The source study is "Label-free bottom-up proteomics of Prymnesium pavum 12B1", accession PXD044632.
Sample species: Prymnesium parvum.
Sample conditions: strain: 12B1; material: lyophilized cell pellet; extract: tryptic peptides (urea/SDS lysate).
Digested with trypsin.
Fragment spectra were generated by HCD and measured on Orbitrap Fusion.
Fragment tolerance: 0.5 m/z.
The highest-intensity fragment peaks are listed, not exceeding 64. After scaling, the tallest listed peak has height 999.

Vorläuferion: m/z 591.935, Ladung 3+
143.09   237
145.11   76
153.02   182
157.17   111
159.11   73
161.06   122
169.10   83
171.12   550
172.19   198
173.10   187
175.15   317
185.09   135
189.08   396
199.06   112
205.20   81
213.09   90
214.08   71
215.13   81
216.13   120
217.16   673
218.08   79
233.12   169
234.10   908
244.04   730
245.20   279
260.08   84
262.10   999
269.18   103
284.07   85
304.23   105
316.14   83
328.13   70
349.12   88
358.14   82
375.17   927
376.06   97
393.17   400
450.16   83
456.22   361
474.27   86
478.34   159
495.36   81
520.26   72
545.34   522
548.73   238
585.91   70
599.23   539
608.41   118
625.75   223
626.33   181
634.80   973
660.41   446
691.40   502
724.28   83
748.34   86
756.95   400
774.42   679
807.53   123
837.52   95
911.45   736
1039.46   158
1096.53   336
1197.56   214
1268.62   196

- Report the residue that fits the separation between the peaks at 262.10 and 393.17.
  They sit 131.07 apart, and that matches methionine (M) (residue mass 131.04).

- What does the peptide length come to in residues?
  16 residues.

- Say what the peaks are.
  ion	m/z
y1 +R	175.15
y2 +E	304.23
y3 +A	375.17
y4 +V	474.27
y5 +A	545.34
y6 +D	660.41
y7 +N	774.42
y8 +H	911.45
y8(2+)	456.22
y9 +Q	1039.46
y9(2+)	520.26
y10 +G	1096.53
y11 +T	1197.56
y11(2+)	599.23
y12 +A	1268.62
y12(2+)	634.80
y13(2+) +I	691.40
y14(2+) +M	756.95
y15(2+) +T	807.53
b2 +C[Carbamidomethyl]T	262.10
b3 +M	393.17
y1-H2O	157.17
y3-NH3	358.14
a2	234.10
y10(2+) or b10-H2O(2+)	548.73
precursor-H2O(3+)	585.91
y3 isotope	376.06

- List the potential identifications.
  C[Carbamidomethyl]TMIATGQHNDAVAER
Confidence: secure
Could also be: none found

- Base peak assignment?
  The ion b2 gives the peak at m/z 262.10; it corresponds to the first 2 residues (CT), charge 1+.